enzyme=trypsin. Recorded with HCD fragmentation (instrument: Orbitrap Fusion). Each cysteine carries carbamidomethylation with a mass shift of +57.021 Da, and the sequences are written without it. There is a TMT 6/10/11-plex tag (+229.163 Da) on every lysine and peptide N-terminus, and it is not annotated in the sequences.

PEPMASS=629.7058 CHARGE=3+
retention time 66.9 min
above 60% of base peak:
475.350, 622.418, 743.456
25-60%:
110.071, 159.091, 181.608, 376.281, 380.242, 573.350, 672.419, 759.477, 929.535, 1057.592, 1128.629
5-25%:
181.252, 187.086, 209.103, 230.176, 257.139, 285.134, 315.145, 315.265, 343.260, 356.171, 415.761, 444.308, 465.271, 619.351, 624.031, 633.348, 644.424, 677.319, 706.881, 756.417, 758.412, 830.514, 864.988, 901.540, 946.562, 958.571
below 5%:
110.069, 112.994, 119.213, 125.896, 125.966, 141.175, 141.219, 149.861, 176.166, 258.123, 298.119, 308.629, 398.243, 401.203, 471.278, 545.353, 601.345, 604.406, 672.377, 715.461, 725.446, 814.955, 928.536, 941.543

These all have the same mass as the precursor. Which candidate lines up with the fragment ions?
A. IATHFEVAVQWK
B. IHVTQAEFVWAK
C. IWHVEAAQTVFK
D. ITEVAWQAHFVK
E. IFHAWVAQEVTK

Candidate D.

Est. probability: 99%
Identified fragments: 376.281 is y1 | 475.350 is y2 | 622.418 is y3 | 759.477 is y4 | 380.242 is y4++ | 830.514 is y5 | 415.761 is y5++ | 958.571 is y6 | 343.260 is b1 | 444.308 is b2 | 573.350 is b3 | 672.419 is b4 | 743.456 is b5 | 929.535 is b6 | 1057.592 is b7 | 1128.629 is b8 | 633.348 is b9++ | 706.881 is b10++ | 756.417 is b11++ | 604.406 is y3-H2O | 941.543 is y6-NH3 | 471.278 is y6-NH3++ | 725.446 is b5-H2O | 315.265 is a1 | 545.353 is a3 | 644.424 is a4 | 715.461 is a5 | 901.540 is a6 | 624.031 is precursor-NH3+++ | 209.103 is int AH | 257.139 is int HF-CO | 258.123 is int AW | 285.134 is int HF | 315.145 is int WQ | 356.171 is int AHF | 401.203 is int TEVA | 110.071 is H immonium | 159.091 is W immonium